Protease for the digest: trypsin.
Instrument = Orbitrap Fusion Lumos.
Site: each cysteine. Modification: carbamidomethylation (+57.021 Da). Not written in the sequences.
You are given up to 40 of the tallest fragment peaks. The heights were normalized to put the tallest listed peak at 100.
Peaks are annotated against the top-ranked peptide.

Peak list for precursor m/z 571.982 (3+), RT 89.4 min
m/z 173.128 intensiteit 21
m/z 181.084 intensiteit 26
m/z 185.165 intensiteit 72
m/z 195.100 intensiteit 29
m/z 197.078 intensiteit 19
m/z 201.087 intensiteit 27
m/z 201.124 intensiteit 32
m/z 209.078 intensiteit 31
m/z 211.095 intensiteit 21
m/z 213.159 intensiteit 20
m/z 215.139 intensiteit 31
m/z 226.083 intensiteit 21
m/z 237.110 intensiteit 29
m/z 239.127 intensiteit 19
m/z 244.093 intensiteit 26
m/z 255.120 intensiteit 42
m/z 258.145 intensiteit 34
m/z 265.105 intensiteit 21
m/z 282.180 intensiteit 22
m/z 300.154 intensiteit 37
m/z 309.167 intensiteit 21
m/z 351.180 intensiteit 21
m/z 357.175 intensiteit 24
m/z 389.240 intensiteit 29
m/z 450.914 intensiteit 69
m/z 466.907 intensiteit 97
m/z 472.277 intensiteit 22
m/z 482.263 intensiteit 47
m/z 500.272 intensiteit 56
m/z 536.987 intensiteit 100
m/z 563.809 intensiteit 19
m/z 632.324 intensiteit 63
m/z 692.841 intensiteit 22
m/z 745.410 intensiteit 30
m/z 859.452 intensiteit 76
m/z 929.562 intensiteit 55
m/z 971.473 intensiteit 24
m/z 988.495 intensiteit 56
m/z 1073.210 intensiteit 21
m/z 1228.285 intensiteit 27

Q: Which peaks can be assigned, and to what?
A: a2 (173.13) | b2 (201.12) | y2-H2O (258.15) | b3-H2O (282.18) | int. VAE (300.15) | int. IEN (357.18) | y3 (389.24) | a5 (472.28) | b5-H2O (482.26) | b5 (500.27) | y5 (632.32) | y6 (745.41) | y7 (859.45) | y8-NH3 (971.47) | y8 (988.50)

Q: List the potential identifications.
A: LSVAEIIENINELEK
Confidence: confident, 99%
Other candidates: none

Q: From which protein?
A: Signal recognition particle subunit SRP68 (EHI_146790, C4MB34), residues 299 to 313.

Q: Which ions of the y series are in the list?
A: y3, y5, y6, y7 and y8.